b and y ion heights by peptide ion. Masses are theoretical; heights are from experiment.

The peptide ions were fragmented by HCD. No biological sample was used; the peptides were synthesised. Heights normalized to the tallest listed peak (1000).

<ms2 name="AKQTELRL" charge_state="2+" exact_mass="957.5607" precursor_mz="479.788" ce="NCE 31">
<mz_values>132.102 200.139 288.203 328.198 401.287 414.240 444.269 530.330 631.377 759.436</mz_values>
<intensity_values>20 240 50 130 150 40 170 80 480 1000</intensity_values>
<ion>"y1" "b2" "y2" "b3" "y3" "b7++" "y7++" "y4" "y5" "y6"</ion>
</ms2>

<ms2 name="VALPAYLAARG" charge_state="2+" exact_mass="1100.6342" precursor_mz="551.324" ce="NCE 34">
<mz_values>171.113 284.197 303.178 374.215 409.730 466.272 487.299 650.362 721.399 818.452 931.536 1002.573</mz_values>
<intensity_values>440 50 30 130 470 50 170 330 270 1000 70 40</intensity_values>
<ion>"b2" "b3" "y3" "y4" "y8++" "y9++" "y5" "y6" "y7" "y8" "y9" "y10"</ion>
</ms2>

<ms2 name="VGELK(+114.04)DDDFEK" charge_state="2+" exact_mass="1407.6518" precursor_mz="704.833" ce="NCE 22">
<mz_values>147.113 157.097 276.155 286.140 399.224 423.224 538.251 562.267 626.788 641.362 653.278 655.299 756.389 768.305 871.416 986.443 1010.443 1123.527 1262.554 1309.591</mz_values>
<intensity_values>290 120 140 460 230 250 200 530 440 480 190 1000 180 810 130 200 820 350 330 100</intensity_values>
<ion>"y1" "b2" "y2" "b3" "b4" "y3" "y4" "y8++" "y9++" "b5" "y5" "y10++" "b6" "y6" "b7" "b8" "y7" "y8" "b10" "y10"</ion>
</ms2>

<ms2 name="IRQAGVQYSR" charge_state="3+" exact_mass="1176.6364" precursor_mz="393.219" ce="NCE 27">
<mz_values>175.119 199.629 213.111 235.148 262.151 263.658 270.192 277.140 313.193 398.251 425.214 469.288 526.310 532.783 553.273 625.378 652.341 709.363 753.437</mz_values>
<intensity_values>110 10 20 10 160 70 30 30 20 70 630 70 1000 40 690 360 30 30 40</intensity_values>
<ion>"y1" "b3++" "y3++" "b4++" "y2" "b5++" "b2" "y4++" "b6++" "b3" "y3" "b4" "b5" "y9++" "y4" "b6" "y5" "y6" "b7"</ion>
</ms2>